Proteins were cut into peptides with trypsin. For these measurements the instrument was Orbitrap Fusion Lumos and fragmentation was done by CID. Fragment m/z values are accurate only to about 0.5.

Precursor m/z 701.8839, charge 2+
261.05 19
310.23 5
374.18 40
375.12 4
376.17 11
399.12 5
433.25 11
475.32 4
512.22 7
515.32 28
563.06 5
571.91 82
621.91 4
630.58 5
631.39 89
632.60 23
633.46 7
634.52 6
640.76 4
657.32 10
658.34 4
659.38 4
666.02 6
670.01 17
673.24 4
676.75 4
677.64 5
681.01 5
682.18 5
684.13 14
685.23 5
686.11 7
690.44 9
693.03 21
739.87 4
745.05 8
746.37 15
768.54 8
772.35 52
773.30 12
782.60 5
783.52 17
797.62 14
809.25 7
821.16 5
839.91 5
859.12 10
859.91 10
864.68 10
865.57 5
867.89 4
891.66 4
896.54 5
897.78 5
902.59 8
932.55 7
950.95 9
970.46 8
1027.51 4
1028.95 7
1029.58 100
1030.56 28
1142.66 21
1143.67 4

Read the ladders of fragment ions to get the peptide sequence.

Precursor: m/z 701.8839; charge: 2+; neutral mass: 1401.753 Da.

y ions in order from the C-terminus, measured from water plus a proton (19.018):
y1 376.17: +357.15 = K(+229.16)
y2 433.25: +57.08 = G
y4 631.39: +198.14 = possibly P + T, or V + V
y5 746.37: +114.98 = D
y6 932.55: +186.18 = W
y7 1029.58: +97.03 = P
y8 1142.66: +113.08 = L/I
End of the y ladder to MH+: 260.10 = possibly E + M, or F + L/I, or L/I + M(+15.99), or P + Y

b ions, from the N-terminus, starting at a proton (1.007):
b2 261.05: +260.04 = possibly E + M, or F + L/I, or L/I + M(+15.99), or P + Y
b3 374.18: +113.13 = L/I
b5 657.32: +283.14 = possibly P + W
b6 772.35: +115.03 = D
b8 970.46: +198.11 = possibly P + T, or V + V
b9 1027.51: +57.05 = G
MH+ less water exceeds the last b ion by 357.24, corresponding to K(+229.16)

Sequence with mass gaps: [gap 260.04]LPWD[gap 198.11]GK(tmt). L = Leu or Ile.

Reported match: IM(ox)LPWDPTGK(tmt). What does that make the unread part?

Gap 260.04 -> IM(ox) (260.119)
Gap 198.11 -> PT (198.100)
Peptide mass: 1401.753 Da (calculated).

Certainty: 99%
Annotation: y7 1029.58, y4 631.39, y8++ 571.91, b6 772.35, b3 374.18, y7 13C 1030.56, y7++ 515.32, y8 1142.66, prec-H2O++ 693.03, b2 261.05, y5 746.37, b6 13C 773.30, y2 433.25, y1 376.17, b5 657.32, b8 970.46, y6 932.55, b3 13C 375.12, b5 13C 658.34, b9 1027.51, y8 13C 1143.67